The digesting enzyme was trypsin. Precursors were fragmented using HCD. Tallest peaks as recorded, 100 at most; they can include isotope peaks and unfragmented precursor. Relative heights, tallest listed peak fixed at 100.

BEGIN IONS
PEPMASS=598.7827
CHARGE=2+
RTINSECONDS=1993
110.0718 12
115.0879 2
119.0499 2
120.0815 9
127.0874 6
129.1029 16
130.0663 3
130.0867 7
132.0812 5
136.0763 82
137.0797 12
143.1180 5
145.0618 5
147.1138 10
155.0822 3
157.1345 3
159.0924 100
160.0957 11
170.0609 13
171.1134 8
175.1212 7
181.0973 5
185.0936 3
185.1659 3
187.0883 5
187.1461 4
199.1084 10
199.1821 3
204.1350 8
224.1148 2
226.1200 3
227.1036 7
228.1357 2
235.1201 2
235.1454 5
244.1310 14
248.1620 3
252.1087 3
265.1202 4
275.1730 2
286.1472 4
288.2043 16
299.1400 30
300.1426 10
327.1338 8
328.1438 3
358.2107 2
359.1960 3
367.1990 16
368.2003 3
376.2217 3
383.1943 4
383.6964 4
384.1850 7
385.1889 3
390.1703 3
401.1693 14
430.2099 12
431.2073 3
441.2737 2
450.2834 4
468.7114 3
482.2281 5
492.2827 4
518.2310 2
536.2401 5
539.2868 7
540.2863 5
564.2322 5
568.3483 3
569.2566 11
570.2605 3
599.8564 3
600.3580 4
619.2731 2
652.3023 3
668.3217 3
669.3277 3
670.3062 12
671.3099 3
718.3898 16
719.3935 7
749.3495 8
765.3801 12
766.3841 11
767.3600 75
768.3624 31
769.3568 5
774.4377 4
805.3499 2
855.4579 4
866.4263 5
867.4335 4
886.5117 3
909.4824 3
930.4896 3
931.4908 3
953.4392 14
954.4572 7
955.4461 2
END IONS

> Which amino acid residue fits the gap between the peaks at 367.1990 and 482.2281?
The step is 115.0291; aspartate (D) has residue mass 115.0269 and matches it.

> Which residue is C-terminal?
Lysine, K.

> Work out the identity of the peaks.
y1+ at 147.1138, y2+ at 204.1350, y3+ at 367.1990, y4+ at 482.2281, y5+ at 569.2566, y6+ at 670.3062, y7+ at 767.3600, y7++ at 384.1850, y8+ at 953.4392, b2+ at 145.0618, b3+ at 244.1310, b4+ at 430.2099, y1-H2O+ at 129.1029, y1-NH3+ at 130.0867, y6-H2O+ at 652.3023, y7-H2O+ at 749.3495, y8-NH3++ at 468.7114, b3-H2O+ at 226.1200, int. PT-CO at 171.1134, int. PT-H2O at 181.0973, int. PT at 199.1084, int. WPT at 385.1889, int. PTSD at 401.1693, int. PTSDY at 564.2322, imm(Y) at 136.0763, imm(W) at 159.0924, imm(Y) 13C at 137.0797, imm(W) 13C at 160.0957, y3+ 13C at 368.2003, y5+ 13C at 570.2605, y6+ 13C at 671.3099, y7+ 13C at 768.3624

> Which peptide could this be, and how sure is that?
SGVWPTSDYGK, probability 99%

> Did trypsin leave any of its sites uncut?
None.

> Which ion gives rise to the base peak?
m/z 159.0924 corresponds to imm(W), i.e. the immonium ion of tryptophan.

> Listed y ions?
y1, y2, y3, y4, y5, y6, y7 and y8.